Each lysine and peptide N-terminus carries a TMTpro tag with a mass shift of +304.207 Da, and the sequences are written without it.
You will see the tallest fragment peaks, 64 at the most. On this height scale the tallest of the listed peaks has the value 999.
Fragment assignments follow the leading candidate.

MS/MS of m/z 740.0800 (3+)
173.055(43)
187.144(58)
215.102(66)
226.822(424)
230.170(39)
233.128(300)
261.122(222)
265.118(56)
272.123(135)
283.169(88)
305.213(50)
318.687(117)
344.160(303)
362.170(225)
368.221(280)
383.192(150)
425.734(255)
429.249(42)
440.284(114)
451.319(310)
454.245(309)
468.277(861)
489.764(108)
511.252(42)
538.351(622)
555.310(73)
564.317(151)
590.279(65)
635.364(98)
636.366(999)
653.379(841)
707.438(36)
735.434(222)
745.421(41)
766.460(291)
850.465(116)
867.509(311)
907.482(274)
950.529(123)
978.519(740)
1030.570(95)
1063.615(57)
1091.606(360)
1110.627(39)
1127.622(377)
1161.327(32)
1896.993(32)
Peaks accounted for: 451.319: y1 +K | 538.351: y2 +S | 653.379: y3 +D | 766.460: y4 +I | 867.509: y5 +T | 1030.570: y6 +Y | 1127.622: y7 +P | 564.317: y7++ | 468.277: b1 +Y | 636.366: b3 +PA | 735.434: b4 +V | 850.465: b5 +D | 907.482: b6 +G | 978.519: b7 +A | 1091.606: b8 +L | 635.364: y3-H2O | 555.310: y7-H2O++ | 440.284: a1 | 707.438: a4 | 950.529: a7 | 1063.615: a8 | 173.055: internal DG | 215.102: internal VD | 233.128: internal PY-CO | 261.122: internal PY | 265.118: internal YT | 272.123: internal VDG | 344.160: internal PYT-H2O | 362.170: internal PYT | 383.192: internal PAVD | 511.252: internal PAVDGA | 590.279: internal PYTID | 305.213: tag ion
Best candidate: YPAVDGALPYTIDSK (confidence 99%)
Elemental formula: C90[13C]14H162N18[15N]4O30
Calculated monoisotopic mass: 2217.2178 Da
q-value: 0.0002
Order taken from the database: P2-A3

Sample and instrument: The peptides result from digestion with trypsin. The measurements were made on Orbitrap Fusion Lumos.